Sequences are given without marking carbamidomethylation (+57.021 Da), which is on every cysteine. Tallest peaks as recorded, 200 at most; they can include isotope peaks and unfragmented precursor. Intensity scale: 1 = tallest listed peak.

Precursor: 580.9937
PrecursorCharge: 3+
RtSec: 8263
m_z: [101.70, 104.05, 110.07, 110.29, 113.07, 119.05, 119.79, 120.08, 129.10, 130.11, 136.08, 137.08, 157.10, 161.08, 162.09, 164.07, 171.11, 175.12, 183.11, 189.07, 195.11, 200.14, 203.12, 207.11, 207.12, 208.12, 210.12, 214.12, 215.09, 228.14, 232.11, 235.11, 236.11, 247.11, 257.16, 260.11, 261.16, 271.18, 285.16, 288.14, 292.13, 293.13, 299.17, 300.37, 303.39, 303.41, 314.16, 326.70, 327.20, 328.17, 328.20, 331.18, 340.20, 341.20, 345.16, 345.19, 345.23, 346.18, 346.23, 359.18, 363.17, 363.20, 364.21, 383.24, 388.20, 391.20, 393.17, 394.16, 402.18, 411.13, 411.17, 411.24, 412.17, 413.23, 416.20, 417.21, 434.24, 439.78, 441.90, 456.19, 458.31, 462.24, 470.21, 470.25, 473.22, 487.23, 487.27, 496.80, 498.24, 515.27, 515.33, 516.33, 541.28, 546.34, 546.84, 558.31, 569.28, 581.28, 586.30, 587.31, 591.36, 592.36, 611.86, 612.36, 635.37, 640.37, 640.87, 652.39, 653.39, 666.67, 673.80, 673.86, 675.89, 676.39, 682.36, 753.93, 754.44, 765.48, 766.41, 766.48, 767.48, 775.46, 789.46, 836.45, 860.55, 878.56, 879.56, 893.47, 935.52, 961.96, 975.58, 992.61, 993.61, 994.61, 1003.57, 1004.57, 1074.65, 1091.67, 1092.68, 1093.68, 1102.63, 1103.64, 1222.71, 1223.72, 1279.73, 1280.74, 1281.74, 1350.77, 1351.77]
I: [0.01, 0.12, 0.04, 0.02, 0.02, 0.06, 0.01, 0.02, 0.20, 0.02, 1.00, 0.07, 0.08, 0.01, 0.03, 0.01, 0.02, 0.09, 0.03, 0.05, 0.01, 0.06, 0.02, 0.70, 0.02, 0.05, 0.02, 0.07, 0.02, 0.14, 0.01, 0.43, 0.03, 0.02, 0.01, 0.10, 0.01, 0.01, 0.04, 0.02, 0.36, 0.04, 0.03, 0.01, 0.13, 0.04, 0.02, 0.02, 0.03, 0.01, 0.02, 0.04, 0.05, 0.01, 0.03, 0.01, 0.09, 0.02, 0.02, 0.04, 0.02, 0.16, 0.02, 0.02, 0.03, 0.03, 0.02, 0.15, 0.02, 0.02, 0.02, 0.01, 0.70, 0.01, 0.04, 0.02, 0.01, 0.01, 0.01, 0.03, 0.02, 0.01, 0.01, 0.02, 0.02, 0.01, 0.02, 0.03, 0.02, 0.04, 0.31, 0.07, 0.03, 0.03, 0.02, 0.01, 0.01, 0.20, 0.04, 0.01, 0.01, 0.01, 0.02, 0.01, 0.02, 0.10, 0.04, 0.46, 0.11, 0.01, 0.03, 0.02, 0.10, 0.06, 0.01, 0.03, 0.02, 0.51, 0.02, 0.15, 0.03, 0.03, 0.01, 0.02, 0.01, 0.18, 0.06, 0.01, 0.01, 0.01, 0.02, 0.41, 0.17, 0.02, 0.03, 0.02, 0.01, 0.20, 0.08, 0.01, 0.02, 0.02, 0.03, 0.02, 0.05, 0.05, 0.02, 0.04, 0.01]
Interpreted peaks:
ion	m/z
M immonium	104.05
H immonium	110.07
internal GV-CO	129.10
internal GV-CO 13C	130.11
Y immonium	136.08
Y immonium 13C	137.08
internal GV	157.10
internal GM-CO	161.08
internal VA	171.11
y1	175.12
internal GM	189.07
internal NI-CO	200.14
a2	207.11
a2 13C	208.12
internal VN	214.12
internal NI	228.14
b2	235.11
b2 13C	236.11
internal AGM	260.11
y2-NH3	271.18
internal GVAG	285.16
internal GMV	288.14
b3	292.13
b3 13C	293.13
internal AGVA	299.17
y6²⁺	326.70
internal VNI	327.20
y3-NH3	328.20
internal MVN	345.16
y3	345.23
y3 13C	346.23
internal VAGM	359.18
a4	363.20
a4 13C	364.21
y7²⁺	383.24
b4	391.20
internal GMVN	402.18
a5	434.24
y8²⁺	439.78
y4	458.31
b5	462.24
y9²⁺	496.80
y5	515.33
y5 13C	516.33
y10²⁺	546.34
y10²⁺ 13C	546.84
y11²⁺	611.86
y11²⁺ 13C	612.36
y6-NH3	635.37
y12²⁺	640.37
y12²⁺ 13C	640.87
y6	652.39
y6 13C	653.39
y13²⁺	675.89
y13²⁺ 13C	676.39
y15²⁺	753.93
y15²⁺ 13C	754.44
y7	765.48
y7 13C	766.48
y7 13C2	767.48
y16²⁺	789.46
y8	878.56
y8 13C	879.56
y9-NH3	975.58
y9	992.61
y9 13C	993.61
y9 13C2	994.61
y10-NH3	1074.65
y10	1091.67
y10 13C	1092.68
y10 13C2	1093.68
y11	1222.71
y11 13C	1223.72
y12	1279.73
y12 13C	1280.74
y12 13C2	1281.74
y13	1350.77
y13 13C	1351.77
Top candidate: YAGVAGMVNILHGIGLR
Confidence in the match: 99%
Not ruled out: -
Mods: none; Formula: C78H129N23O20S; Monoisotopic mass: 1739.9505 Da; Precursor error: +5.0 ppm; Measured neutral mass: 1739.959 Da; Residues the ladder does not order: G15-L16

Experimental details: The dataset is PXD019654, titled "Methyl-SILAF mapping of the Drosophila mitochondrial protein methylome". The sample derives from Drosophila melanogaster. The peptides come from proteins digested with trypsin. The method of fragmentation was HCD.